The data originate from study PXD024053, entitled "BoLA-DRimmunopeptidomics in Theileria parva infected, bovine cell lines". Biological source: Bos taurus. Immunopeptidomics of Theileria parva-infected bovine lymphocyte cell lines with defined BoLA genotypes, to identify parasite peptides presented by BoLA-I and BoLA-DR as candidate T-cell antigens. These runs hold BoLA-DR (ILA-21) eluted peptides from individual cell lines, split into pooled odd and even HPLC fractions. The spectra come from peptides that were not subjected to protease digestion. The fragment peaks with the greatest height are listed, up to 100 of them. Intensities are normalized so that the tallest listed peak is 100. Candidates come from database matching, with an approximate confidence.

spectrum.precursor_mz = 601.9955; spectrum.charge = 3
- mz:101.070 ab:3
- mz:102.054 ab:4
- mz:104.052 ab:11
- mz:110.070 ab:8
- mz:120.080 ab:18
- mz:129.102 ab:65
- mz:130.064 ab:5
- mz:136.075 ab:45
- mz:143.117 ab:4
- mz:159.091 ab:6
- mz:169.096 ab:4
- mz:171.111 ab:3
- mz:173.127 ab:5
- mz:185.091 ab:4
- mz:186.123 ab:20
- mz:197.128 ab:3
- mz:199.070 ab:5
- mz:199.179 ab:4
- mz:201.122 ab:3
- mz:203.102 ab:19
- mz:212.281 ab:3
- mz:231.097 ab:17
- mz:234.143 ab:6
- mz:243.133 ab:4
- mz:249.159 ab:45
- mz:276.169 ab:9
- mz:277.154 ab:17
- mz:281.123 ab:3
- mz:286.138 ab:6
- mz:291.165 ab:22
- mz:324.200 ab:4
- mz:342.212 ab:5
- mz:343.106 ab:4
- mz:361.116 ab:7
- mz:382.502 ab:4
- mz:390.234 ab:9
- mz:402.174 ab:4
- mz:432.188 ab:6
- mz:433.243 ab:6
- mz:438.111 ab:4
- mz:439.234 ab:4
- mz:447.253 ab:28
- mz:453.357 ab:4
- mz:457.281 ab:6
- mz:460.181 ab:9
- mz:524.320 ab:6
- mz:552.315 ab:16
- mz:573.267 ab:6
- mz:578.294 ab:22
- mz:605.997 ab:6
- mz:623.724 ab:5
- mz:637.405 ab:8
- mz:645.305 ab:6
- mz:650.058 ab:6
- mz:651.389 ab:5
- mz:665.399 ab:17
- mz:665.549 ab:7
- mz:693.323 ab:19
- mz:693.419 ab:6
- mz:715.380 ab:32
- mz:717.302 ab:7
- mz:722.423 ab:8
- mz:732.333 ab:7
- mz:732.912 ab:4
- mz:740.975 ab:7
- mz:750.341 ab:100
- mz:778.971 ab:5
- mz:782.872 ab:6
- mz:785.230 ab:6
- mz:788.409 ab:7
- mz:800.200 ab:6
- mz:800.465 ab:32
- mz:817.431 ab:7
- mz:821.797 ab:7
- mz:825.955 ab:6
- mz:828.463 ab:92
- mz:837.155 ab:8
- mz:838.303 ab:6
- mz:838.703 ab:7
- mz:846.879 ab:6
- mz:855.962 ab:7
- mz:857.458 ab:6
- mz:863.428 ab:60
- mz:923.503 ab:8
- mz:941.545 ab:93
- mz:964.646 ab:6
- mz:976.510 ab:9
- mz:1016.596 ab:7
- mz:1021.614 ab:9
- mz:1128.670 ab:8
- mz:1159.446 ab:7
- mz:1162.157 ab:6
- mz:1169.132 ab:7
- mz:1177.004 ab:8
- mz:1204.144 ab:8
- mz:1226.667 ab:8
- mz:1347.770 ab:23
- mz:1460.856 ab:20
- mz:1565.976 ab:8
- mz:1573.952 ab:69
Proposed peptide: YIFKYIIIGDMGVGKS, probability 99%
Elemental formula: C86H134N18O22S | Mass error: +0.3 ppm | Share of listed intensity explained: 56% | Backbone bonds with an ion: 12 of 15 | Observed mass: 1802.965 Da
Fragment annotation: 104.052: imm(M), 120.080: imm(F), 136.075: imm(Y), 143.117: int IG-CO, 171.111: int IG, 186.123: int GK, 234.143: y(2), 249.159: a(2), 276.169: int FK, 277.154: b(2), 286.138: int IGD, 291.165: y(3), 342.212: int GVGK, 361.116: int GDMG, 390.234: y(4), 439.234: int FKY, 447.253: y(5), 524.320: a(4), 552.315: b(4), 578.294: y(6), 693.323: y(7), 715.380: b(5), 732.333: y(8)-H2O, 750.341: y(8), 800.465: a(6), 828.463: b(6), 863.428: y(9), 941.545: b(7), 976.510: y(10), 1226.667: b(10)